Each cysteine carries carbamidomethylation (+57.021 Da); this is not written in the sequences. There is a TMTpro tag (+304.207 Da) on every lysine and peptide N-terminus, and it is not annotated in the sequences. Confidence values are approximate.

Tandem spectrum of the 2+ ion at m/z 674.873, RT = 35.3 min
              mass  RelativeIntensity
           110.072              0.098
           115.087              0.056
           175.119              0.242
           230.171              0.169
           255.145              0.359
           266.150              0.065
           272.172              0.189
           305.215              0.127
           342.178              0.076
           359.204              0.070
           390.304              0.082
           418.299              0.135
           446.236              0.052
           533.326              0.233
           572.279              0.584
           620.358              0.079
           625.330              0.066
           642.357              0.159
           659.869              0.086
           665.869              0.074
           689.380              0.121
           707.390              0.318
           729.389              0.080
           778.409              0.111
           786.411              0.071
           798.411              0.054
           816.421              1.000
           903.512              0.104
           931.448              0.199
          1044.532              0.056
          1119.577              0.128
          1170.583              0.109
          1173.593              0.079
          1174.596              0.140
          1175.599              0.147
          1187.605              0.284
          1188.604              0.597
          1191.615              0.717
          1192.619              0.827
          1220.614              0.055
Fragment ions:
m/z 175.119: y1 +R
m/z 272.172: y2 +P
m/z 359.204: y3 +S
m/z 446.236: y4 +S
m/z 642.357: y6 +PV
m/z 729.389: y7 +S
m/z 816.421: y8 +S
m/z 931.448: y9 +D
m/z 418.299: b1 +L
m/z 533.326: b2 +D
m/z 620.358: b3 +S
m/z 707.390: b4 +S
m/z 903.512: b6 +PV
m/z 255.145: y2-17
m/z 342.178: y3-17
m/z 625.330: y6-17
m/z 798.411: y8-18
m/z 689.380: b4-18
m/z 390.304: a1
m/z 665.869: p-18(2+)
m/z 305.215: cleaved tag
Rank 1: LDSSPVSSPR
Match confidence: firm, 99%
Other candidates: none
Elemental formula: C51[13C]7H98N14[15N]2O20
Intensity explained: 47%
Bonds covered: 8 of 9

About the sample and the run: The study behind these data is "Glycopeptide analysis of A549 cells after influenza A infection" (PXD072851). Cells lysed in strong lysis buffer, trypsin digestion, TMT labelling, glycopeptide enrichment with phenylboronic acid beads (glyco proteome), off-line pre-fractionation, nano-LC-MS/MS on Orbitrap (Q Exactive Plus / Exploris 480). Sample conditions: organism: Homo sapiens; influenza A virus; strain: A549; material: cells; fraction: F13. Digestion of the proteins employed trypsin. Dissociation method: HCD.